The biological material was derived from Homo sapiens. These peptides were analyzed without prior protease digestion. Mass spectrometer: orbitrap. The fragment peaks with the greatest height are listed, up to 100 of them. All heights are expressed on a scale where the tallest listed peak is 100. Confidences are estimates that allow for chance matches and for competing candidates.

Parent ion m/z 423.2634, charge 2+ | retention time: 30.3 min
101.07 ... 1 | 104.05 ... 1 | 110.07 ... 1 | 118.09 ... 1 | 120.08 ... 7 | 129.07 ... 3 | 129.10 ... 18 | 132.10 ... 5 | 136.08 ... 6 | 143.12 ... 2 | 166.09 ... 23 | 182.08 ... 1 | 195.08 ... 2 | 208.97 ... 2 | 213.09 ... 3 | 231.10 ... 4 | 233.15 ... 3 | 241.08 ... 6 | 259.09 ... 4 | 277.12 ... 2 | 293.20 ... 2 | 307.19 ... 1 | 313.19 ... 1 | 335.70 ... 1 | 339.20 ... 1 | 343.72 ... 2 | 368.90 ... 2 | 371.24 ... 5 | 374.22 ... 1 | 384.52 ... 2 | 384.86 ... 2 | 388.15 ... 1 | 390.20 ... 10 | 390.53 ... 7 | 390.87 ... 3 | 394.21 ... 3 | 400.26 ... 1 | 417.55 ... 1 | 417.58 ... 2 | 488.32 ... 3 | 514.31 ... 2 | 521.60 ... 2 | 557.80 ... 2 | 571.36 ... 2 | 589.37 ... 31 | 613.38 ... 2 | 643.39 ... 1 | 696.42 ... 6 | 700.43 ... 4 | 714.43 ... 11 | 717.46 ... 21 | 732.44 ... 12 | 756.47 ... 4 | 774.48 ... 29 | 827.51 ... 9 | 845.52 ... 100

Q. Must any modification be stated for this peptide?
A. None to report.

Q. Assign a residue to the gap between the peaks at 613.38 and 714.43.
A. Spacing 101.05 -> threonine (T), residue mass 101.05.

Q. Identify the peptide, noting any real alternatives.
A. AGKTRVTL, 0.99

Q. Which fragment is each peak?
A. a2 = 101.07, b2 = 129.07, y1 = 132.10, y2 = 233.15, b6++ = 307.19, y4 = 488.32, b5 = 514.31, y5-H2O = 571.36, y5 = 589.37, b6 = 613.38, b7-H2O = 696.42, y6-NH3 = 700.43, b7 = 714.43, y6 = 717.46, y7-H2O = 756.47, y7 = 774.48, precursor = 845.52

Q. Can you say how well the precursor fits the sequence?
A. Calculated m/z 423.2638 implies an error of -0.9 ppm.